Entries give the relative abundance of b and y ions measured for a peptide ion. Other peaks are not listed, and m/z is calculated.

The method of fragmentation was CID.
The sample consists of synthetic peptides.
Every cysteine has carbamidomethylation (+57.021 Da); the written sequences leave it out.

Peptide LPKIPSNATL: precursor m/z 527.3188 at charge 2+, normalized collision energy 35
211.144/40 (b2)
233.150/180 (y2)
304.187/10 (y3)
339.239/130 (b3)
411.248/130 (b8^2)
452.323/900 (b4)
461.771/1000 (b9^2)
470.777/850 (y9^2)
505.262/50 (y5)
549.376/30 (b5)
602.314/490 (y6)
636.408/20 (b6)
715.398/110 (y7)
750.451/60 (b7)
821.488/320 (b8)
843.493/150 (y8)
922.536/80 (b9)
940.546/90 (y9)

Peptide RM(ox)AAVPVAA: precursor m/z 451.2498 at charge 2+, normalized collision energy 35
161.092/70 (y2)
321.673/20 (b6^2)
357.213/390 (y4)
371.207/80 (b7^2)
406.726/1000 (b8^2)
545.286/440 (b5)
741.408/230 (b7)

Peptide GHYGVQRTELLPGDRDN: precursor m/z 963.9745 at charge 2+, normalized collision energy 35
404.189/88 (y3)
514.241/15 (b5)
673.290/88 (y6)
785.403/15 (y14^2)
786.374/29 (y7)
798.401/29 (b7)
840.434/103 (b15^2)
866.934/44 (y15^2)
897.948/1000 (b16^2)
899.448/147 (b8)
1028.501/132 (y9)
1129.548/29 (y10)
1141.575/44 (b10)
1254.659/191 (b11)
1523.760/279 (b14)

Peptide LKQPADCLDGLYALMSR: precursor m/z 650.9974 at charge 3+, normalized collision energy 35
242.186/70 (b2)
253.641/10 (y4^2)
262.151/130 (y2)
370.245/220 (b3)
393.191/480 (y3)
407.200/20 (b7^2)
427.234/30 (y7^2)
455.744/30 (y8^2)
463.742/60 (b8^2)
467.298/20 (b4)
506.276/630 (y4)
513.258/30 (y9^2)
521.255/240 (b9^2)
538.335/120 (b5)
549.766/90 (b10^2)
569.800/40 (y10^2)
577.313/890 (y5)
606.308/680 (b11^2)
687.840/520 (b12^2)
707.329/50 (y12^2)
723.358/470 (b13^2)
740.376/1000 (y6)
742.847/160 (y13^2)
779.900/350 (b14^2)
791.374/290 (y14^2)
813.392/80 (b7)
845.421/200 (b15^2)
853.460/70 (y7)
855.403/220 (y15^2)
888.937/50 (b16^2)
910.482/180 (y8)
919.450/50 (y16^2)
926.476/70 (b8)
1025.508/140 (y9)
1041.503/50 (b9)
1098.525/40 (b10)
1138.593/20 (y10)
1211.609/120 (b11)

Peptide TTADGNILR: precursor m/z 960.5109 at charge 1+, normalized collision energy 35
572.352/1000 (y5)
673.315/20 (b7)
687.378/20 (y6)
758.416/10 (y7)

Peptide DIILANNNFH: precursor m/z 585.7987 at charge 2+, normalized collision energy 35
229.118/225 (b2)
303.145/25 (y2)
342.202/425 (b3)
415.201/100 (y7^2)
417.188/100 (y3)
455.286/375 (b4)
471.743/1000 (y8^2)
526.324/850 (b5)
528.285/50 (y9^2)
531.231/150 (y4)
640.366/75 (b6)
645.274/550 (y5)
716.311/750 (y6)
754.409/125 (b7)
829.395/700 (y7)
942.479/225 (y8)

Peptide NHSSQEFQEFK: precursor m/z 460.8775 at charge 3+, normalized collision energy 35
147.113/100 (y1)
212.116/20 (y3^2)
213.590/20 (b4^2)
252.109/40 (b2)
276.145/120 (y4^2)
277.620/220 (b5^2)
294.181/200 (y2)
339.141/40 (b3)
342.141/660 (b6^2)
349.679/540 (y5^2)
414.200/180 (y6^2)
415.675/740 (b7^2)
423.224/580 (y3)
426.173/200 (b4)
478.230/60 (y7^2)
479.704/180 (b8^2)
521.746/40 (y8^2)
544.226/300 (b9^2)
551.282/1000 (y4)
554.232/320 (b5)
565.262/80 (y9^2)
617.760/460 (b10^2)
633.791/140 (y10^2)
683.274/520 (b6)
698.351/820 (y5)
827.393/340 (y6)
830.343/40 (b7)

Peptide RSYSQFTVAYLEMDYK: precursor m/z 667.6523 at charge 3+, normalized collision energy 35
244.140/30 (b2)
278.625/15 (y4^2)
310.176/76 (y2)
311.651/30 (b5^2)
343.147/15 (y5^2)
385.185/45 (b6^2)
407.204/30 (b3)
425.203/151 (y3)
435.709/76 (b7^2)
481.220/61 (y7^2)
485.243/121 (b8^2)
494.236/15 (b4)
516.739/76 (y8^2)
520.762/348 (b9^2)
556.244/167 (y4)
566.273/121 (y9^2)
602.293/303 (b10^2)
616.797/45 (y10^2)
622.294/136 (b5)
658.835/1000 (b11^2)
685.286/242 (y5)
690.331/30 (y11^2)
723.357/227 (b12^2)
754.361/15 (y12^2)
769.363/45 (b6)
788.877/106 (b13^2)
797.877/30 (y13^2)
798.370/197 (y6)
846.390/258 (b14^2)
870.410/106 (b7)
879.408/106 (y14^2)
922.924/30 (y15^2)
927.922/227 (b15^2)
961.434/273 (y7)
969.479/76 (b8)
1032.471/167 (y8)
1040.516/76 (b9)
1131.539/30 (y9)
1203.579/45 (b10)

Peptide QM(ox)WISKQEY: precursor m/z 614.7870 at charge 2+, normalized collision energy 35
182.081/80 (y1)
276.101/60 (b2)
311.124/70 (y2)
384.200/10 (y6^2)
439.182/70 (y3)
459.729/50 (b7^2)
462.181/40 (b3)
477.240/50 (y7^2)
524.250/480 (b8^2)
550.758/150 (y8^2)
567.277/230 (y4)
575.265/140 (b4)
654.309/1000 (y5)
662.297/40 (b5)
767.393/180 (y6)
790.392/60 (b6)
918.450/50 (b7)
953.473/240 (y7)
1047.493/40 (b8)